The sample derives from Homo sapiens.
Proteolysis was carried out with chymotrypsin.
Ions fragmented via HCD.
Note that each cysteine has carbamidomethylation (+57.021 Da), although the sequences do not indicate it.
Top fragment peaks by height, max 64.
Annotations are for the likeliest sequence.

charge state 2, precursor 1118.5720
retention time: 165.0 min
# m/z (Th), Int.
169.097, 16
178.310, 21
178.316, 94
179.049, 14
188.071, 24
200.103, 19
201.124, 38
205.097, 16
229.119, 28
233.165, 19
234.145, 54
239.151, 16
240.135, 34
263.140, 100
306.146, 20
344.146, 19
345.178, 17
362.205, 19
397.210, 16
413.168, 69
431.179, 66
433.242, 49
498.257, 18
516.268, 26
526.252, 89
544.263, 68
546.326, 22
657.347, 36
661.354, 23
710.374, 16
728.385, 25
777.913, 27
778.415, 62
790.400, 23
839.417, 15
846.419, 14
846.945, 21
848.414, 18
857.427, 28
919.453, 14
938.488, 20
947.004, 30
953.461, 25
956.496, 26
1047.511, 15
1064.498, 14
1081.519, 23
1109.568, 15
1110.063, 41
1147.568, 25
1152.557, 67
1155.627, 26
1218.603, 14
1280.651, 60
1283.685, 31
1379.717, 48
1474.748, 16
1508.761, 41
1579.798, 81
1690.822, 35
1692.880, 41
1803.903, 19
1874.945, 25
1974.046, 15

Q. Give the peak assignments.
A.
234.15,y2+ +KS
362.21,y3+ +Q
433.24,y4+ +A
546.33,y5+ +I
661.35,y6+ +D
790.40,y7+ +E
953.46,y8+ +Y
1081.52,y9+ +Q
1152.56,y10+ +A
1280.65,y11+ +K
1379.72,y12+ +V
1508.76,y13+ +E
1579.80,y14+ +A
1692.88,y15+ +I
846.95,y15++
947.00,y17++ +SI
229.12,b2+ +DL
344.15,b3+ +D
431.18,b4+ +S
544.26,b5+ +I
657.35,b6+ +I
728.39,b7+ +A
857.43,b8+ +E
956.50,b9+ +V
1155.63,b11+ +KA
1283.69,b12+ +Q
1690.82,b15+ +YED
1803.90,b16+ +I
1874.95,b17+ +A
345.18,y3-NH3+
1064.50,y9-NH3+
413.17,b4-H2O+
526.25,b5-H2O+
710.37,b7-H2O+
839.42,b8-H2O+
938.49,b9-H2O+
201.12,a2+
516.27,a5+
1109.57,precursor-H2O++
1110.06,precursor-NH3++
200.10,internal AQ

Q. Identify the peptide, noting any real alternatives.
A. DLDSIIAEVKAQYEDIAQKS 0.99

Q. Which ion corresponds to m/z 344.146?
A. mz=344.146; ion=b3+; description=the first 3 residues (DLD), charge 1+